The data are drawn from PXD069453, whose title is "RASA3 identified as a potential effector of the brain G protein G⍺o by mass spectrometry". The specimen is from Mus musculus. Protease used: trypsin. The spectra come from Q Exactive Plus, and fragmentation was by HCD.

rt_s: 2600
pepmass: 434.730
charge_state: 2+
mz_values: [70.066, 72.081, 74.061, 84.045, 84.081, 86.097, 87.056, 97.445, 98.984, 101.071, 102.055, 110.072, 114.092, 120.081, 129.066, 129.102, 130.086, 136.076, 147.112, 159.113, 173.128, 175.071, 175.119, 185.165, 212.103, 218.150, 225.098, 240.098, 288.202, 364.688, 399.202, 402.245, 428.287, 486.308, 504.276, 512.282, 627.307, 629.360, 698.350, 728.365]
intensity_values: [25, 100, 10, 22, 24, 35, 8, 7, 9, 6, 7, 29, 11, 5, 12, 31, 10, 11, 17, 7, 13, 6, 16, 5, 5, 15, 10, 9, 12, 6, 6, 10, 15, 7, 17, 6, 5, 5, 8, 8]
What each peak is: {"147.11": "y1", "218.15": "y2", "428.29": "y4", "629.36": "y6", "240.10": "b2", "129.10": "y1-H2O", "130.09": "y1-NH3", "84.05": "a1", "212.10": "a2", "70.07": "imm. P", "84.08": "imm. K-NH3", "86.10": "imm. L/I", "87.06": "imm. N", "101.07": "imm. Q"}
Assignment: [-17.0265]-QQNSPLAK - 0.99
Elemental formula: C37H61N11O13 | Matched intensity: 40% | Bonds covered: 4 of 7 | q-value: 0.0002 | From protein: Misshapen-like kinase 1 (Mink1, Q9JM52) | Protein's organism: Mus musculus | Measured neutral mass: 867.445 Da